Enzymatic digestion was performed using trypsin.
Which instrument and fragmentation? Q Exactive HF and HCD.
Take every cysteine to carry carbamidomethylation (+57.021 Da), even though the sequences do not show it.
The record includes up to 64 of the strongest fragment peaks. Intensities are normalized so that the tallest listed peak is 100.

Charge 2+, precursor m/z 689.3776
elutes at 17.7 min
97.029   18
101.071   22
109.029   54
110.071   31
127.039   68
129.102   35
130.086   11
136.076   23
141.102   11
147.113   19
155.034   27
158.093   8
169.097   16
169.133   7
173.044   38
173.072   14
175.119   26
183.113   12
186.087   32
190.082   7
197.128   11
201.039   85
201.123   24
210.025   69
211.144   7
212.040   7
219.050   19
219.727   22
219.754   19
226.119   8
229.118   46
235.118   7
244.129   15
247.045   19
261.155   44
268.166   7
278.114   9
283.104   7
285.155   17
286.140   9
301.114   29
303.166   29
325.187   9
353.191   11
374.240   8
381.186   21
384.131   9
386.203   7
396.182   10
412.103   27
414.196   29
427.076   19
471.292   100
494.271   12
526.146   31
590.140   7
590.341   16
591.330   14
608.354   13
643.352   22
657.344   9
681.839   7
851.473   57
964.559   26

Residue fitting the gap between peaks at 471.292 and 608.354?
Spacing 137.062 -> histidine (H), residue mass 137.059.

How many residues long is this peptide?
Residues: 13.

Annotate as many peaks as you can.
147.113 = y1 +K; 261.155 = y2 +N; 374.240 = y3 +I; 471.292 = y4 +P; 608.354 = y5 +H; 851.473 = y8 +GSV; 964.559 = y9 +I; 229.118 = b2 +LD; 286.140 = b3 +G; 414.196 = b4 +Q; 129.102 = y1-H2O; 130.086 = y1-NH3; 244.129 = y2-NH3; 591.330 = y5-NH3; 201.123 = a2; 386.203 = a4; 301.114 = int DGQ; 325.187 = int PIN; 381.186 = int GSVH; 101.071 = Imm-Q; 110.071 = Imm-H

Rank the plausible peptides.
LDGQIGSVHPINK, 0.99

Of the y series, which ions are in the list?
y1, y2, y3, y4, y5, y8 and y9.

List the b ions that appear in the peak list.
b2, b3 and b4.

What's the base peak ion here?
The ion at m/z 471.292 is y4, corresponding to the last 4 residues (PINK), charge 1+.

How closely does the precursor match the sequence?
Against the calculated m/z of 689.3779, the error is -0.4 ppm.